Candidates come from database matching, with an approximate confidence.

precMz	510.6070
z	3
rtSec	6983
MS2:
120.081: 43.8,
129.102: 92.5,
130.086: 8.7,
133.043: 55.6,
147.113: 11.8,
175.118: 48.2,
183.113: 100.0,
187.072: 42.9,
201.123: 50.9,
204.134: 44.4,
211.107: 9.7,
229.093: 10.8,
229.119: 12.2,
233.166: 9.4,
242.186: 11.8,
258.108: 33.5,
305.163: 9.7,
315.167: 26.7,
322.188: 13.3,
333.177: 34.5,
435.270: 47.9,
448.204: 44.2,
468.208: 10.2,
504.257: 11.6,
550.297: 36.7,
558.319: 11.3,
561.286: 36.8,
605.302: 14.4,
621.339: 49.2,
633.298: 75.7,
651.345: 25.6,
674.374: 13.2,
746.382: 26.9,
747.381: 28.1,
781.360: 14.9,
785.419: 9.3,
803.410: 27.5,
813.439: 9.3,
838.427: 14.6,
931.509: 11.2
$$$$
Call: EVGEALKEILDEGK - high, 99%
PTMs: none
Matched intensity: 44%
Cleavages seen: 10 of 13
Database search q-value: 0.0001
Source protein: NADP-dependent oxidoreductase domain-containing protein (CELE_Y39G8B.1, Q9NAI5)
Location: 54-67
Assignments: 147.113 = y1 +K; 204.134 = y2 +G; 333.177 = y3 +E; 448.204 = y4 +D; 561.286 = y5 +L; 674.374 = y6 +I; 803.410 = y7 +E; 931.509 = y8 +K; 558.319 = y10++ +AL; 651.345 = y12++ +GE; 229.119 = b2 +EV; 129.102 = y1-H2O; 130.086 = y1-NH3; 315.167 = y3-H2O; 211.107 = b2-H2O; 468.208 = b5-H2O; 838.427 = b8-H2O; 201.123 = a2; 258.108 = GEA internal

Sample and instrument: The analysed material came from Caenorhabditis elegans. Recorded for this sample: material: whole animals, neuronal proteins labelled by TurboID; genotype: pkc-1(nj3) loss of function; pan-neuronal TurboID; time: young adult; extract: streptavidin-enriched proteins, total peptides. The protease here was trypsin. Instrument and fragmentation method: Q Exactive HF, HCD.